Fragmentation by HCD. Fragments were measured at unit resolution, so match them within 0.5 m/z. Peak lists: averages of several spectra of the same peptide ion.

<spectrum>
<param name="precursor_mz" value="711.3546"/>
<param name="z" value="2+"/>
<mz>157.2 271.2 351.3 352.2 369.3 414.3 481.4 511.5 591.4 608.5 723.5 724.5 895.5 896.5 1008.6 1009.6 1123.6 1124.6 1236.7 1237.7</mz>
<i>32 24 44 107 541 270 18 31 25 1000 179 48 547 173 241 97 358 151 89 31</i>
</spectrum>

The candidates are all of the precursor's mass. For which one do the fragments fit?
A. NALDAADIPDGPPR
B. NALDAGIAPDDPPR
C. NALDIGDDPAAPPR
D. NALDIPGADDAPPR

Pick C, NALDIGDDPAAPPR. Ion matches (b and y): 5 for A, 5 for B, 9 for C and 6 for D.

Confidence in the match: near certain, 99%
Peak assignments: 157.2 y1-H2O+, 271.2 a3+, 351.3 y3-H2O+, 352.2 y3-NH3+, 369.3 y3+, 414.3 b4+, 511.5 y5+, 591.4 y6-NH3+, 608.5 y6+, 723.5 y7+, 724.5 y7+ isotope, 895.5 y9+, 896.5 y9+ isotope, 1008.6 y10+, 1009.6 y10+ isotope, 1123.6 y11+, 1124.6 y11+ isotope, 1236.7 y12+, 1237.7 y12+ isotope